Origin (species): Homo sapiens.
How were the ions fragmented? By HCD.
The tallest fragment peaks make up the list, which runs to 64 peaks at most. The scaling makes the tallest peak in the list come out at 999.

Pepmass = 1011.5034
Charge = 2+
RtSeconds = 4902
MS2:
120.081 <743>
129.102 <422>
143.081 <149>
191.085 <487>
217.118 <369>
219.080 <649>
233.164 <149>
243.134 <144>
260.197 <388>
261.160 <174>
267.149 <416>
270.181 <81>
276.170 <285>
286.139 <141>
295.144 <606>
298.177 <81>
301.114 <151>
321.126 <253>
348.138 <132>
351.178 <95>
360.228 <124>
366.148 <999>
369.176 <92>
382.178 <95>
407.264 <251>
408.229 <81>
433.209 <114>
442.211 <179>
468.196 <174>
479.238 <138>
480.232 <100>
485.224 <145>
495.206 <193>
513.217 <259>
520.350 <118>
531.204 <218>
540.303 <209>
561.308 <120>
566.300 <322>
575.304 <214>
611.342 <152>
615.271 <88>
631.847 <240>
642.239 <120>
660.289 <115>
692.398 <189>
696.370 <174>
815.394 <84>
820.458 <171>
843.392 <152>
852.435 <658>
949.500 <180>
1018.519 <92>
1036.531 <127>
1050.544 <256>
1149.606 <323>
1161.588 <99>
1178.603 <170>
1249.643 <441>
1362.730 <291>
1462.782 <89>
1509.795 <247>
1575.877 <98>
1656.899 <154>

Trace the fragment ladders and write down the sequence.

The precursor ion at m/z 1011.5034 carries charge 2+, so its neutral mass is 2020.992 Da.

y fragments, read from the C-terminus, starting with one water and one proton (19.018):
y2 260.197: +241.179 = tentatively K + L/I, order unknown
y3 407.264: +147.067 = F
y4 520.350: +113.086 = L/I
y6 692.398: +172.048 = tentatively D + G, order unknown
y7 820.458: +128.060 = Q
y8 949.500: +129.042 = E
y9 1050.544: +101.044 = T
y10 1178.603: +128.059 = Q
y11 1249.643: +71.040 = A
y12 1362.730: +113.087 = L/I
y13 1509.795: +147.065 = F
MH+ - last y ion: 512.20 = an open gap

b ladder from the N-terminus, baseline proton = 1.007:
b2 219.080: +218.073 = tentatively A + M(+15.99), or M + S, order unknown
b3 366.148: +147.068 = F
b4 513.217: +147.069 = F
b5 660.289: +147.072 = F

Reading, N- to C-terminus: [218.073]FFFLAQTEQ[172.048]LF[241.179] (unresolved stretches are given as masses). Each L may be isoleucine.

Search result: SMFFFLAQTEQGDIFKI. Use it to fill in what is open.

Gap 218.073 -> SM (218.073)
Gap 172.048 -> GD (172.048)
Gap 241.179 -> KI (241.179)
Total: 2020.997 Da calculated, 2020.992 Da from the precursor.

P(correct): 0.99
Fragment matches: 260.197 [y2], 407.264 [y3], 520.350 [y4], 692.398 [y6], 820.458 [y7], 949.500 [y8], 1050.544 [y9], 1178.603 [y10], 1249.643 [y11], 1362.730 [y12], 1509.795 [y13], 219.080 [b2], 366.148 [b3], 513.217 [b4], 660.289 [b5], 1161.588 [y10-NH3], 348.138 [b3-H2O], 495.206 [b4-H2O], 191.085 [a2], 485.224 [a4], 233.164 [int(FL-CO)], 261.160 [int(FL)], 267.149 [int(FF-CO)], 276.170 [int(FK)], 286.139 [int(GDI)], 295.144 [int(FF)], 301.114 [int(QGD)], 408.229 [int(FFL)], 433.209 [int(GDIF)], 442.211 [int(FFF)], 120.081 [F immonium]